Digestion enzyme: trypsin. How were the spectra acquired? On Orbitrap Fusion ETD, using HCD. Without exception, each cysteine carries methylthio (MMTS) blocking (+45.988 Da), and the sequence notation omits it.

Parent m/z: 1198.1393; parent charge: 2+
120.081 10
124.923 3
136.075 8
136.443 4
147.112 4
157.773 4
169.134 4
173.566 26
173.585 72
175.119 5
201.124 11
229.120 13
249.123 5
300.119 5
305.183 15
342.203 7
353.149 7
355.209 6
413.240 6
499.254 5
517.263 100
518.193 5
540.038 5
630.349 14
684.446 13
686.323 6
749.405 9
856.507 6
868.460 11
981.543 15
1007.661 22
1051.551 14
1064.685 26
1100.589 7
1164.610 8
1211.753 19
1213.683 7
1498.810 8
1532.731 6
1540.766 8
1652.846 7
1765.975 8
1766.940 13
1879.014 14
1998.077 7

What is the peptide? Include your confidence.
DILATN[+0.9840]GVIHFIDELLIPDSAK (confidence 90%)

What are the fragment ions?
y(5)+ (517.263); y(3)+ (305.183); b(17)+ (1879.014); y(6)+ (630.349); y(16)+ (1766.940); b(2)+ (229.120); a(2)+ (201.124); F immonium (120.081); y(13)++ (749.405); b(11)-H2O+ (1164.610); y(11)+ (1213.683); b(3)+ (342.203); b(15)+ (1652.846); y(10)+ (1100.589); y(8)+ (856.507); b(4)+ (413.240); b(7)+ (686.323); PDS internal (300.119); y(5)-H2O+ (499.254); y(1)+ (147.112)

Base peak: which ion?
The annotation at m/z 517.263 is y(5)+, which stands for the last 5 residues (PDSAK), charge 1+.

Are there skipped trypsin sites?
No missed cleavages.